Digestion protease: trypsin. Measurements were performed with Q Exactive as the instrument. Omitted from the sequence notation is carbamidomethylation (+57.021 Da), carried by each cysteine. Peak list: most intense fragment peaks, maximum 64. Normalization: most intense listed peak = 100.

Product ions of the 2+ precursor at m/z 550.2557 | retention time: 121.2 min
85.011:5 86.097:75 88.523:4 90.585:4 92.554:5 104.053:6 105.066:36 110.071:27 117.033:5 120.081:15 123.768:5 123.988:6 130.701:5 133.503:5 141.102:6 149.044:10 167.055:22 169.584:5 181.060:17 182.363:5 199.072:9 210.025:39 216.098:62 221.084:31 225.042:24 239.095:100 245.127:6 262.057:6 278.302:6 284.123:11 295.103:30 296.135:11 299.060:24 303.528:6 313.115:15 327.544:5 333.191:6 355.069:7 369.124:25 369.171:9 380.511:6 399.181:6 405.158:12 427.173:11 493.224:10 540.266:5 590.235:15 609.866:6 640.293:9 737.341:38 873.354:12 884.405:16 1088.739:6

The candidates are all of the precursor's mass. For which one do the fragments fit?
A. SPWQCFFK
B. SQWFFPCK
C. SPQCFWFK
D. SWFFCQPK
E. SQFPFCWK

Option E. Matched b and y ions: 0 for A, 2 for B, 0 for C, 0 for D and 7 for E.

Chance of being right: 0.99
Fragment annotation: 216.098 -> b2, 737.341 -> y5, 884.405 -> y6, 120.081 -> imm. F, 405.158 -> internal PFC, 493.224 -> y3, 199.072 -> b2-NH3, 640.293 -> y4, 369.171 -> y5++, 333.191 -> y2